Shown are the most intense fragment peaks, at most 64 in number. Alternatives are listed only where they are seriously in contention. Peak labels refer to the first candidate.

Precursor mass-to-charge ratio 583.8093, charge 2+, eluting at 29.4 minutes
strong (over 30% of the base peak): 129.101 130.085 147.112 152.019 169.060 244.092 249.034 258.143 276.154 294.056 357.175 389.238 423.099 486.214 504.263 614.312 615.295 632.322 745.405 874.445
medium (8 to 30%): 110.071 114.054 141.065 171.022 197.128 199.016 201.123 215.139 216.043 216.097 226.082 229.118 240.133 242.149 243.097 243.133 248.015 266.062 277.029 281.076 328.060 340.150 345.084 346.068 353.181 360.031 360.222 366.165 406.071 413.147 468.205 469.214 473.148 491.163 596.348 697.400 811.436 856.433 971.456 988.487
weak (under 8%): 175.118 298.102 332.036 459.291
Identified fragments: 110.071 -> imm H, 114.054 -> b1, 129.101 -> y1-H2O, 130.085 -> y1-NH3, 147.112 -> y1, 243.097 -> b2, 360.222 -> y3, 459.291 -> y4, 596.348 -> y5, 697.400 -> y6, 811.436 -> y7
Candidate peptides:
  [+42.0106]-AELNTHVNVK | 90%
Mods: acetylation on the N-terminus; Elemental formula: C50H83N15O17; Monoisotopic mass: 1165.6091 Da; Precursor error: -4.4 ppm; Matched intensity: 14%; Taxon: Homo sapiens; Neutral mass: 1165.604 Da; Stretches of unproven order: N8-V9

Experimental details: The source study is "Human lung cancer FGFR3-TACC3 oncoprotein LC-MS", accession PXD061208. Sample source (organism): Homo sapiens. Sample conditions: strain: A549; material: cell lysate immunoprecipitate; genotype: FGFR3 overexpression; extract: anti-FLAG immunoprecipitation. Proteins were digested with trypsin. Instrument: Orbitrap Exploris 480 (fragmentation by HCD).